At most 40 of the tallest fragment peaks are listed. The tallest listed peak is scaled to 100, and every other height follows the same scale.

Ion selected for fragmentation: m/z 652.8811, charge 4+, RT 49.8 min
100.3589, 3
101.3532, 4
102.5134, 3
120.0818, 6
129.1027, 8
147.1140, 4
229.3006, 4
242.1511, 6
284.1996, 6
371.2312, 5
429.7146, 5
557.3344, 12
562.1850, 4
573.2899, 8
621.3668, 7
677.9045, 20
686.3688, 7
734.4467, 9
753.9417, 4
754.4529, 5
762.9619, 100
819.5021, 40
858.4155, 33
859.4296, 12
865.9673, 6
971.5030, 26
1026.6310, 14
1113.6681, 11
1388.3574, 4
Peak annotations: y1 = 147.1140, y10 = 1026.6310, y11 = 1113.6681, y11^2+ = 557.3344, y12^2+ = 621.3668, y13^2+ = 677.9045, y14^2+ = 734.4467, y15^2+ = 762.9619, y16^2+ = 819.5021, b5 = 573.2899, b6 = 686.3688, b8 = 858.4155, b8^2+ = 429.7146, b9 = 971.5030, y1-H2O = 129.1027, y15-H2O^2+ = 753.9417, y15-NH3^2+ = 754.4529, int LQ = 242.1511, int IIG = 284.1996, int ISGL = 371.2312
Plausible peptides:
  SKEEVIGDIIGLLQSPAKNVISGLK, 90%
Mods: none; Chemical formula: C116H202N30O37; Monoisotopic mass: 2607.4847 Da; Precursor mass error: +4.0 ppm; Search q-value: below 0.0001; Taxon: Cellulophaga lytica

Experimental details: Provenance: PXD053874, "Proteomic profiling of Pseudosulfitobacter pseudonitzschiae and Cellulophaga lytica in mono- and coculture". The study covers Cellulophaga lytica and Pseudosulfitobacter pseudonitzschiae. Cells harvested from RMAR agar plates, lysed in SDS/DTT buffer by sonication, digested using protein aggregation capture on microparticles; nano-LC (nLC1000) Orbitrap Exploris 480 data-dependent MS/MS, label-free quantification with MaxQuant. Recorded for this sample: material: cells from agar colonies; medium: RMAR agar (1.2% agar). Peptides were produced with trypsin as the protease. Note that the data were acquired on Orbitrap Exploris 480 with HCD fragmentation.